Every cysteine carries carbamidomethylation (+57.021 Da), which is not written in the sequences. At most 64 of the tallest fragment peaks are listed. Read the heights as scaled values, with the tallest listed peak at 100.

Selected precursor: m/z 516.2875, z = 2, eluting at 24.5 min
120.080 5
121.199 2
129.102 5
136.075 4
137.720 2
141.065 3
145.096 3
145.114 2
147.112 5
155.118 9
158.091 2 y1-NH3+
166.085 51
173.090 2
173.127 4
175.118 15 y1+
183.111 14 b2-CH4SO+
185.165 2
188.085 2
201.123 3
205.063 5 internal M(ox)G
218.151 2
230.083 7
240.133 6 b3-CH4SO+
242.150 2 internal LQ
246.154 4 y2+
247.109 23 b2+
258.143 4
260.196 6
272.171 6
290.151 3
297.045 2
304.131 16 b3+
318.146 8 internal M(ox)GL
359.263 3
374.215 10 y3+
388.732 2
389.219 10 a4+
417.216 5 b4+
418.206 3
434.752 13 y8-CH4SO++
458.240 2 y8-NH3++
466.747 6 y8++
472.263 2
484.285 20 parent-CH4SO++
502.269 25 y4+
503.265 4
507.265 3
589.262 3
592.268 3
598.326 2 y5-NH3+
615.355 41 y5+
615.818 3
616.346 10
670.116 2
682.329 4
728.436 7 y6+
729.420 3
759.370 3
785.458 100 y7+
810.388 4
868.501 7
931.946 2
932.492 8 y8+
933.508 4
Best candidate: VM(ox)GLLQQAR (99%)
Modifications: oxidation on M2
Chemical formula: C43H78N14O13S
Error: +1.1 ppm
Share of listed intensity explained: 64%
Bond coverage: 8 of 8
Taxon: Caenorhabditis elegans
Order not shown by the fragments: none

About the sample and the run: The material is from Caenorhabditis elegans. Experimental condition: material: embryos; treatment: heat stress (26 °C); extract: GFP-Trap immunoprecipitation. Digestion: trypsin. Recorded with HCD fragmentation (instrument: Orbitrap Exploris 480).